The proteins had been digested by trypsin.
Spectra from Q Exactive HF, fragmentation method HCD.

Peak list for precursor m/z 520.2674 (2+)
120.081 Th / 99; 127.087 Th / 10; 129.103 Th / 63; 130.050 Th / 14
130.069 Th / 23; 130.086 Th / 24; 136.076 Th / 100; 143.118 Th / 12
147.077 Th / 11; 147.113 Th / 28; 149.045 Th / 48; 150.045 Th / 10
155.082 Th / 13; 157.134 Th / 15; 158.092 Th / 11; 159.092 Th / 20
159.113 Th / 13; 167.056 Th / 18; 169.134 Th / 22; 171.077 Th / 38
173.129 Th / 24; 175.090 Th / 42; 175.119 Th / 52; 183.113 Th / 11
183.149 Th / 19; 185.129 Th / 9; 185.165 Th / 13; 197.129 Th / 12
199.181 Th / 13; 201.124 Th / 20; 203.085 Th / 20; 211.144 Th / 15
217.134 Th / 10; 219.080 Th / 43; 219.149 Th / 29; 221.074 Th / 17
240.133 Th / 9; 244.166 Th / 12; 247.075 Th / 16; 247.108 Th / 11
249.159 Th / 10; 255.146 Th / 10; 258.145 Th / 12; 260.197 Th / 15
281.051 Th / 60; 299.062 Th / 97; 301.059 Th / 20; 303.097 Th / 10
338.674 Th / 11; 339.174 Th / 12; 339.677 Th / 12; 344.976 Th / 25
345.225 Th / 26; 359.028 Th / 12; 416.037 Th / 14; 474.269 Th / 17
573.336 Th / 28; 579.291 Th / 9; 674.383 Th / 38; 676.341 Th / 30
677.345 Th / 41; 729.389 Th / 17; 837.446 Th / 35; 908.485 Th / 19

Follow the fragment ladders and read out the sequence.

Precursor (2+) at m/z 520.2674: neutral mass 1038.520 Da.

y series | from C-terminus | start H2O + H+ (19.018):
y1 175.119: +156.101 = R
y3 345.225: +170.106 = a gap, perhaps A + V, or G + L/I
y4 474.269: +129.044 = E
y5 573.336: +99.067 = V
y6 674.383: +101.047 = T
y7 837.446: +163.063 = Y
y8 908.485: +71.039 = A
Remaining mass between the last y ion and MH+: 131.04 = M

These singly charged ions give only part of the sequence: MAYTVE[170.106]R.

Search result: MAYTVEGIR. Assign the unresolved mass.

170.106 Da is GI, whose residues add up to 170.106.
Calculated mass 1038.517 Da; observed 1038.520 Da.

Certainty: 0.99
Labelled peaks: immonium Y at 136.076, y1-NH3 at 158.092, a2 at 175.090, y1 at 175.119, b2 at 203.085, y3 at 345.225, y4 at 474.269, y5 at 573.336, y6 at 674.383, y7 at 837.446, y8 at 908.485